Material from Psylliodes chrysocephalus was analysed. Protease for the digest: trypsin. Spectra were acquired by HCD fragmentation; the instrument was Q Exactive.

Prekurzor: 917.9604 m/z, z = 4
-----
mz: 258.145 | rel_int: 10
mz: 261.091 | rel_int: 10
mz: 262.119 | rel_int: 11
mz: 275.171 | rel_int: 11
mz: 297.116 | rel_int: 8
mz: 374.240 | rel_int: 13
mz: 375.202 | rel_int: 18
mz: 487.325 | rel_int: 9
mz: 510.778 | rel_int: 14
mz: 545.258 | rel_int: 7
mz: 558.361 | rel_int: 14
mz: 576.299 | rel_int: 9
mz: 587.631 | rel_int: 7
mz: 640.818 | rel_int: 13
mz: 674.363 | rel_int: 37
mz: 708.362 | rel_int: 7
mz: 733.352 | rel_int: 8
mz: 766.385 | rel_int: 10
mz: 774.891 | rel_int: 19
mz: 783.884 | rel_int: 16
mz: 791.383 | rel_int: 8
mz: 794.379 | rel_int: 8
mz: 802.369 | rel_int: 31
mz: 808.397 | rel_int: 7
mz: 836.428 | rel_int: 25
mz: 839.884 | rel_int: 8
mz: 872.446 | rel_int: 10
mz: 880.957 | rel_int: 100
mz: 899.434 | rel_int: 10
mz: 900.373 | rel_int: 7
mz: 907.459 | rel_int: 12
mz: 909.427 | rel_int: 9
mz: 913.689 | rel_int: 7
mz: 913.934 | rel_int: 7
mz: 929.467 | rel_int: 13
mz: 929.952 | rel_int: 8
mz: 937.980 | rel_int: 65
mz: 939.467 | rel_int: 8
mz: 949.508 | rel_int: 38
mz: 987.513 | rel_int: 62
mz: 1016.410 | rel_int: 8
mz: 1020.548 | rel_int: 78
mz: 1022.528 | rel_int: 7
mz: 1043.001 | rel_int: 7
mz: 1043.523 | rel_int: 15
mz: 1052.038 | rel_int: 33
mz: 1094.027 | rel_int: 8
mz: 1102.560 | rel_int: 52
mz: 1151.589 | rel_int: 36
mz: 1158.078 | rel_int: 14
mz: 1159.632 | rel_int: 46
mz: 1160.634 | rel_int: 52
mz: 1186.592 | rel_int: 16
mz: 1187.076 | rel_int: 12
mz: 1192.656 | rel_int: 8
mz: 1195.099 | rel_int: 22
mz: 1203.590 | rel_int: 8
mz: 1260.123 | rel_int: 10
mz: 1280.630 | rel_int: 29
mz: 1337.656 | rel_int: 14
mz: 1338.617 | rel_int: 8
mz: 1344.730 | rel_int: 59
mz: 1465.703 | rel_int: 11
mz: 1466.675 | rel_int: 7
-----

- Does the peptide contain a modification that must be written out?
  No, nothing to report.

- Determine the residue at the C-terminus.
  Lysine (K)

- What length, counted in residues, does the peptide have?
  It has 32 residues.

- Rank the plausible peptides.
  {"IINTHQELAMEGQTEVNPDEQVNHHFVALVQK": "confident, 99%"}

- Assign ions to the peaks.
  y2-NH3 258.145; internal ME 261.091; y2 275.171; y3 374.240; y4 487.325; b9++ 510.778; y5 558.361; b10++ 576.299; b11++ 640.818; b13++ 733.352; b14++ 783.884; b7 836.428; b15-NH3++ 839.884; y15-NH3++ 872.446; y15++ 880.957; y16-NH3++ 929.467; y16++ 937.980; b8 949.508; y17++ 987.513; b9 1020.548; y18-NH3++ 1043.523; y18++ 1052.038; y19++ 1102.560; b10 1151.589; y20-NH3++ 1158.078; y21-NH3++ 1186.592; y10 1192.656; y21++ 1195.099; b11 1280.630; b12 1337.656; b13 1465.703